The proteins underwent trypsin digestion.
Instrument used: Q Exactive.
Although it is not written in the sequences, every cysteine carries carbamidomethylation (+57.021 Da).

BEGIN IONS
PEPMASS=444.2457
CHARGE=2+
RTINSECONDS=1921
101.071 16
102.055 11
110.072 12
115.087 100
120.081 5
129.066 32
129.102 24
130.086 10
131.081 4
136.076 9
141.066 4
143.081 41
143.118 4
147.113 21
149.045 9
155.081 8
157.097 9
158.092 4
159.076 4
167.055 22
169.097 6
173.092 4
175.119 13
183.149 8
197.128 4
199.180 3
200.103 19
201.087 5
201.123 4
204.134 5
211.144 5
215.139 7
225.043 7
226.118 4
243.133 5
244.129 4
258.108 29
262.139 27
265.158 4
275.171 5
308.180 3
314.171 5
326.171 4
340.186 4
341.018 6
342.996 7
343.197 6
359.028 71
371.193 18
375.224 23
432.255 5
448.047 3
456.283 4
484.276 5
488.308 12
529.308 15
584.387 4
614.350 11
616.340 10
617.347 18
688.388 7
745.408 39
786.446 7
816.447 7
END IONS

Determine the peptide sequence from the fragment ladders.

From precursor m/z 444.2457 and charge 2+, the neutral mass comes to 886.477 Da.

Start at 19.018 (water plus a proton) and follow the y series from the C-terminus:
y1 147.113: +128.095 = K
y2 262.139: +115.026 = D
y3 375.224: +113.085 = L/I
y4 488.308: +113.084 = L/I
y5 617.347: +129.039 = E
y6 688.388: +71.041 = A
y7 745.408: +57.020 = G
y8 816.447: +71.039 = A
Mass difference, last y ion to MH+: 71.04 = A

b series, N-terminal end first, starting from the mass of a proton (1.007):
b2 143.081: +142.074 = tentatively A + A
b3 200.103: +57.022 = G

The peptide AAGAELLDK is the match, with a theoretical mass of 886.476 Da. The ladders do not distinguish L from I.

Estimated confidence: almost certain, 99%
Annotated peaks: AG-CO internal at 101.071 | immonium E at 102.055 | a2 at 115.087 | AG internal at 129.066 | y1-H2O at 129.102 | y1-NH3 at 130.086 | b2 at 143.081 | y1 at 147.113 | AE-CO internal at 173.092 | b3 at 200.103 | AE internal at 201.087 | EL-CO internal at 215.139 | EL internal at 243.133 | y2-H2O at 244.129 | GAE internal at 258.108 | y2 at 262.139 | AEL internal at 314.171 | GAEL internal at 371.193 | y3 at 375.224 | y4 at 488.308 | y5 at 617.347 | y6 at 688.388 | y7 at 745.408 | y8 at 816.447